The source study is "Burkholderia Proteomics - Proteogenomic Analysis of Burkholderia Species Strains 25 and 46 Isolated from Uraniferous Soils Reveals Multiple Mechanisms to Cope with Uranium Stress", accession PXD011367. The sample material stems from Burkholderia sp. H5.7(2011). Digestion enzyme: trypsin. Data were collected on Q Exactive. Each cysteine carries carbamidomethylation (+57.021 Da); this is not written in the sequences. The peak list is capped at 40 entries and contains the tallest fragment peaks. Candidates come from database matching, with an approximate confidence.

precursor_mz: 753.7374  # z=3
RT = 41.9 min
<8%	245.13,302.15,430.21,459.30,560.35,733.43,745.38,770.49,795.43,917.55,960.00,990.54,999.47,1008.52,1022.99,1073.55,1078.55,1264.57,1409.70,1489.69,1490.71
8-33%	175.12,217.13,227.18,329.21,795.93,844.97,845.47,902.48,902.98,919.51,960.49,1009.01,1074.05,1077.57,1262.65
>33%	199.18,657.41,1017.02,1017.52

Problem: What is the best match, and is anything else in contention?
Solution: LINDDVWNRDTFIPTVGKR
Probability correct: 0.99

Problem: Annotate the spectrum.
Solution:
- y1, 175.12
- y4, 459.30
- y5, 560.35
- y6, 657.41
- y6++, 329.21
- y7, 770.49
- y8, 917.55
- y13++, 795.43
- y14++, 844.97
- y15++, 902.48
- y16++, 960.00
- y17++, 1017.02
- y18++, 1073.55
- b2, 227.18
- b12, 1489.69
- y17-NH3++, 1008.52
- a2, 199.18
- y13++ isotope, 795.93
- y14++ isotope, 845.47
- y15++ isotope, 902.98

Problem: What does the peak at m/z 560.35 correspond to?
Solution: m/z 560.35 is y5: the last 5 residues (TVGKR), charge 1+.